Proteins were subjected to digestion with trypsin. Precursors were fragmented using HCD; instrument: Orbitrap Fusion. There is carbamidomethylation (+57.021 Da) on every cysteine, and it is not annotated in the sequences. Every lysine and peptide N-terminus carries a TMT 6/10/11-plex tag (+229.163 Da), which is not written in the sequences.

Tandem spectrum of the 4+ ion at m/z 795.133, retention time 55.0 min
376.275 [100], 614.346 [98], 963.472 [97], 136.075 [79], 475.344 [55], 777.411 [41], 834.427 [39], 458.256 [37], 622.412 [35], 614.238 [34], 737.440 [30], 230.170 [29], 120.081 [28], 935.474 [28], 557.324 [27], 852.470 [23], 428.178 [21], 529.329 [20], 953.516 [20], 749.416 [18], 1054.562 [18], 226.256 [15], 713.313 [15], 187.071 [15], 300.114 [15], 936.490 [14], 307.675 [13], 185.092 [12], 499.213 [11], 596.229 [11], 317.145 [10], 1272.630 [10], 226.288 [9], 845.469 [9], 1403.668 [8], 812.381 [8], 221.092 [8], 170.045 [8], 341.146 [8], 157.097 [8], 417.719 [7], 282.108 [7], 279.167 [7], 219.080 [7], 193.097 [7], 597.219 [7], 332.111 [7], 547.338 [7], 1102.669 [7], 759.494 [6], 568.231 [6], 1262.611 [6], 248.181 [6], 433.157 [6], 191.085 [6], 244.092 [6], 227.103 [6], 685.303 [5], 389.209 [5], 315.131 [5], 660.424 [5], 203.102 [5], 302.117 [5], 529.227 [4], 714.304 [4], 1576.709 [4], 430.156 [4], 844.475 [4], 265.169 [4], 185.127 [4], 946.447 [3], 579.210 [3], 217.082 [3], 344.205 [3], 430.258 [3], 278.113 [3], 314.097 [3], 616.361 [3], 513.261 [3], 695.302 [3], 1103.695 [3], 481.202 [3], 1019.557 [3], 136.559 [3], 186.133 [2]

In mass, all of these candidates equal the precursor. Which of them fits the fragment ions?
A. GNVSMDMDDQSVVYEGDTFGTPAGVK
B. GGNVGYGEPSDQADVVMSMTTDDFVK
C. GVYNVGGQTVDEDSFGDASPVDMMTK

Answer: B (GGNVGYGEPSDQADVVMSMTTDDFVK).

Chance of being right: 99%
Assignments:
y1	376.275
b5	614.346
b8	963.472
immonium Y	136.075
y2	475.344
b6	777.411
b7	834.427
b3	458.256
y3	622.412
internal PSDQAD	614.238
y4	737.440
tag ion	230.170
immonium F	120.081
a8	935.474
b4	557.324
y5	852.470
internal PSDQ	428.178
a4	529.329
y6	953.516
a6	749.416
y7	1054.562
internal GE	187.071
y6-NH3	936.490
internal PS	185.092
internal PSDQA	499.213
y9	1272.630
y10	1403.668
internal GY	221.092
internal VG	157.097
internal MS	219.080
internal GY-CO	193.097
internal TDD	332.111
internal TTDD	433.157
internal MS-CO	191.085
internal DQ	244.092
internal EP	227.103
internal DQA	315.131
internal TT	203.102
b14	1576.709
internal DQAD	430.156
b8-NH3	946.447
internal TD	217.082
a3	430.258
internal GYG	278.113
internal TDD-H2O	314.097